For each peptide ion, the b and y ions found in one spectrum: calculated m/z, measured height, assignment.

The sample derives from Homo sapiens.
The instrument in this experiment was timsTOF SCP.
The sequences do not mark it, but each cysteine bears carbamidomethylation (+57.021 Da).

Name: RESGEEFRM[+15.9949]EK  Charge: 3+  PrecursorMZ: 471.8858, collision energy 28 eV
286.151	855	b2
363.684	618	y5 2+
373.183	652	b3
430.204	821	b4
496.233	779	b8 2+
559.247	762	b5
569.751	796	b9 2+
579.292	703	y4
629.274	999	y10 2+
634.272	779	b10 2+
688.290	390	b6
855.403	85	y6
984.445	804	y7

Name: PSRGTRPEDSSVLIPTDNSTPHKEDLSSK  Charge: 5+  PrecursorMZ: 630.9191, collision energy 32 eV
434.261	342	y4
472.246	234	y8 2+
498.746	520	b9 2+
520.772	329	y9 2+
549.288	608	y5
585.779	322	b11 2+
635.313	413	b12 2+
655.363	199	b6
678.330	225	y6
691.855	999	b13 2+
729.347	436	y13 2+
748.397	403	b14 2+
779.871	703	y14 2+
806.425	290	y7
828.397	403	y15 2+
884.939	368	y16 2+
1040.537	130	y9
1083.518	218	b10

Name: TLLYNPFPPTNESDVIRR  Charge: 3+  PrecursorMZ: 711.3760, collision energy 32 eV
215.139	241	b2
328.223	360	b3
491.286	276	b4
605.329	452	b5
642.339	287	y11 2+
715.873	348	y12 2+
764.399	999	y13 2+
821.421	341	y14 2+
902.952	272	y15 2+
959.495	280	y16 2+

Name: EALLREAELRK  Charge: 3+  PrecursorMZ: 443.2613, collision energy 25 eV
303.214	271	y2
308.692	191	y5 2+
314.171	174	b3
416.298	242	y3
451.264	392	y7 2+
507.806	999	y8 2+
545.341	398	y4
564.348	833	y9 2+
583.356	82	b5
591.336	238	b10 2+
599.867	476	y10 2+
616.378	250	y5
712.399	111	b6
745.420	283	y6
783.436	195	b7

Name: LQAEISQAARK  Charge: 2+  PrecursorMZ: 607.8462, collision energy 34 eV
242.150	438	b2
303.214	380	y2
313.187	780	b3
374.251	293	y3
442.230	405	b4
445.288	330	y4
555.314	516	b5
573.347	277	y5
642.346	627	b6
660.379	999	y6
770.404	305	b7
773.463	627	y7
902.505	326	y8
912.479	107	b9
973.543	636	y9
1101.601	268	y10

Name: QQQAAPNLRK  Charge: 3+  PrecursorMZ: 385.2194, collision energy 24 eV
257.124	570	b2
303.214	413	y2
314.200	999	y5 2+
349.719	570	y6 2+
385.183	394	b3
385.238	444	y7 2+
416.298	287	y3
456.220	199	b4
527.257	199	b5
530.341	562	y4
627.394	628	y5
698.431	295	y6
769.468	348	y7

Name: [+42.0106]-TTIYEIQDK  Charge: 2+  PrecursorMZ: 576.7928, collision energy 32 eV
262.140	416	y2
390.198	759	y3
503.282	959	y4
632.325	671	y5
650.303	999	b5
763.387	783	b6
891.446	599	b7
1006.473	679	b8